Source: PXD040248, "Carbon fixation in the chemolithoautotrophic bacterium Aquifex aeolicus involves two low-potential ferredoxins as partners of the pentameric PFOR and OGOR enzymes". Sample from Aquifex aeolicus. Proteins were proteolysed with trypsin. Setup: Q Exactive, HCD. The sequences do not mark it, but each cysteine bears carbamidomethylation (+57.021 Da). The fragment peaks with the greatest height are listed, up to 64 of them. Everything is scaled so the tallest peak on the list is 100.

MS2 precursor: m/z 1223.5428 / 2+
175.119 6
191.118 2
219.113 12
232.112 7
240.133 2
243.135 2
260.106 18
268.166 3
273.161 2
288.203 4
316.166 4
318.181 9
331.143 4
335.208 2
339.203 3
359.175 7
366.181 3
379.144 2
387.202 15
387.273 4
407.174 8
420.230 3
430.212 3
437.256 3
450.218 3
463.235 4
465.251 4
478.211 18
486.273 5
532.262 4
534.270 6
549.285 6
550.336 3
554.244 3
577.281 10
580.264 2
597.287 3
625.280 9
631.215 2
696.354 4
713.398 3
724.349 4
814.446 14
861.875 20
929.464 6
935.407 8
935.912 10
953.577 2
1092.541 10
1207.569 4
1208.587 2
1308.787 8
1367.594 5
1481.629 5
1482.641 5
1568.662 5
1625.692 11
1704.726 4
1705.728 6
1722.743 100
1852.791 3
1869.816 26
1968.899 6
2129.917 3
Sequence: FAVCVFPGSNCDYDTYYVIR (0.99)
Elemental formula: C111H156N26O33S2 | Mass error: -2.4 ppm | Intensity explained: 77% | Bond coverage: 17 of 19 | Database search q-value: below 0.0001 | From protein: Phosphoribosylformylglycinamidine synthase subunit PurQ (purQ, O67190) | Position in protein: 3-22 | Observed mass: 2445.071 Da
Ions assigned:
m/z 175.119: y1+
m/z 288.203: y2+
m/z 387.273: y3+
m/z 550.336: y4+
m/z 713.398: y5+
m/z 814.446: y6+
m/z 1092.541: y8+
m/z 1207.569: y9+
m/z 1367.594: y10+
m/z 1481.629: y11+
m/z 1568.662: y12+
m/z 1625.692: y13+
m/z 1722.743: y14+
m/z 861.875: y14++
m/z 1869.816: y15+
m/z 935.407: y15++
m/z 219.113: b2+
m/z 318.181: b3+
m/z 478.211: b4+
m/z 577.281: b5+
m/z 724.349: b6+
m/z 1704.726: y14-H2O+
m/z 1705.728: y14-NH3+
m/z 1852.791: y15-NH3+
m/z 191.118: a2+
m/z 450.218: a4+
m/z 549.285: a5+
m/z 696.354: a6+
m/z 232.112: internal-VC-CO
m/z 260.106: internal-VC
m/z 331.143: internal-AVC
m/z 359.175: internal-VCV
m/z 407.174: internal-CVF
m/z 430.212: internal-AVCV
m/z 631.215: internal-PGSNCD
m/z 935.912: y15++ isotope
m/z 1482.641: y11+ isotope